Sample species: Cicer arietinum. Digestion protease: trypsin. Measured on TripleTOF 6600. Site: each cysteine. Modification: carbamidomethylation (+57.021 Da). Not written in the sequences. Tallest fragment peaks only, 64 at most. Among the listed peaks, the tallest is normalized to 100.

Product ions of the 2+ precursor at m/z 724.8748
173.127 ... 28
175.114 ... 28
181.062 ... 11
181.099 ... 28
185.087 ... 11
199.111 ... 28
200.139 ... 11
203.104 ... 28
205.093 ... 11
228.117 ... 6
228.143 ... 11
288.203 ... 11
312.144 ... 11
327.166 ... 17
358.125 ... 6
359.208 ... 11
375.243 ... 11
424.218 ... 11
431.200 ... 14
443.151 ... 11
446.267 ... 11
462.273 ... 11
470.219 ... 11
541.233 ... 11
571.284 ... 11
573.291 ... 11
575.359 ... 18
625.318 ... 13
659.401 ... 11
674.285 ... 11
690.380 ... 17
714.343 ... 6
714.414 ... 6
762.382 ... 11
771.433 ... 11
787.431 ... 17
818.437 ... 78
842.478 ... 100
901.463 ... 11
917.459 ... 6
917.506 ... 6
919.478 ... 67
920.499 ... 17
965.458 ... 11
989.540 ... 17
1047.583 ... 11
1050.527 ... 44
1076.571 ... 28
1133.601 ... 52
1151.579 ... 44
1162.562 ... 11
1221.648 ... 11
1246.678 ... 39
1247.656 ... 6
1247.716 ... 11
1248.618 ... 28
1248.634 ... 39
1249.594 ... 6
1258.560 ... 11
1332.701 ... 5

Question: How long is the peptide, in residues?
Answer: Its length is 14 residues.

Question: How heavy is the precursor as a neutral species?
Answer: By the relation M = (m/z − 1.00728) × 2, M is 1447.735 Da.

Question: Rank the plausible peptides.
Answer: SLPTMTGADLSSIR (0.99)

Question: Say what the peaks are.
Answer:
| m/z | ion |
|---|---|
| 288.203 | y2 |
| 462.273 | y4 |
| 575.359 | y5 |
| 690.380 | y6 |
| 818.437 | y8 |
| 919.478 | y9 |
| 1050.527 | y10 |
| 1151.579 | y11 |
| 1248.618 | y12 |
| 901.463 | y9-H2O |
| 173.127 | a2 |
| 431.200 | internal-PTMT |

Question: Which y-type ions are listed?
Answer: y2, y4, y5, y6, y8, y9, y10, y11 and y12.